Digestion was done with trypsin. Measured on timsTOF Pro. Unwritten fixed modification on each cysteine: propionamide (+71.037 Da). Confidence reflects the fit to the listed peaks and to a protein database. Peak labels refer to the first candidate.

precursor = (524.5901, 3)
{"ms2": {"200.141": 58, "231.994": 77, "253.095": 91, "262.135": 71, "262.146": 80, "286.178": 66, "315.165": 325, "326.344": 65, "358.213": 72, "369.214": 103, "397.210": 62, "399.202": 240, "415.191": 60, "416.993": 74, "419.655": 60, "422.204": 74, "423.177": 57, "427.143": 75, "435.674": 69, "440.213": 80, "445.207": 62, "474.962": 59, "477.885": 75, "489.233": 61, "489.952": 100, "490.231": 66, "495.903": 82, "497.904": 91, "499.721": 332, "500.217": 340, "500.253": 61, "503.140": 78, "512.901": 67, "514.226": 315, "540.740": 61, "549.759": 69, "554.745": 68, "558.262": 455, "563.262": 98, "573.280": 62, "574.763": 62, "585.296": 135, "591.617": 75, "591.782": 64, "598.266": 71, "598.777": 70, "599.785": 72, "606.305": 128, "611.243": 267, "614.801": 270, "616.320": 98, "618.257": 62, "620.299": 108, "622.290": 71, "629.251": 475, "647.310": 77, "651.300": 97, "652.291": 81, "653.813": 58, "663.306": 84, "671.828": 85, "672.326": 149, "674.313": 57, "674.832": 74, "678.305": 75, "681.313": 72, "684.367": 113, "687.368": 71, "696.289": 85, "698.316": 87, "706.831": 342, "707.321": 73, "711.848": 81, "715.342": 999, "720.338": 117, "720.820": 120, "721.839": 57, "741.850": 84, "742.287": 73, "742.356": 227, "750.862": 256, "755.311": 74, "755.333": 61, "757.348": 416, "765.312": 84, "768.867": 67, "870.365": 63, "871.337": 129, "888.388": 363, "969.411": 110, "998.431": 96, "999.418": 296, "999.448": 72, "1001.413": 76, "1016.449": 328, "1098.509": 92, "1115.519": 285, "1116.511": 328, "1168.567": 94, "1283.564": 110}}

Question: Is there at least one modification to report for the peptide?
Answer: No modifications to list.

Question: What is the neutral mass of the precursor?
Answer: M = (m/z − 1.00728) × 3 = 1570.748 Da.

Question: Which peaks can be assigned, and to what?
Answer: 715.342 y12^2+, 629.251 y5, 558.262 y9^2+, 757.348 y6, 888.388 y7, 706.831 y12-NH3^2+, 500.217 y8-NH3^2+, 499.721 y8-H2O^2+, 1016.449 y8, 315.165 SNI internal, 514.226 y4, 999.418 y8-NH3, 1115.519 y9, 614.801 y10^2+, 611.243 y5-H2O, 750.862 y13^2+, 399.202 y3, 742.356 y13-NH3^2+, 684.367 b7, 998.431 y8-H2O, 253.095 DH internal, 671.828 y11^2+, 663.306 y11-NH3^2+, 741.850 y13-H2O^2+, 440.213 b5-NH3

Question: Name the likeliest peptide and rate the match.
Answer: AASNIVQMKDDHDK
Match confidence: 99%

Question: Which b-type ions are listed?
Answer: b7.

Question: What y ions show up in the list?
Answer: y3, y4, y5, y6, y7, y8, y9, y10, y11, y12 and y13.

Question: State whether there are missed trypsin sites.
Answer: 1, on the C-terminal side of K9.

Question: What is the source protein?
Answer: Proteasome subunit beta type-2 (PSMB2, P49721), residues 21 to 34.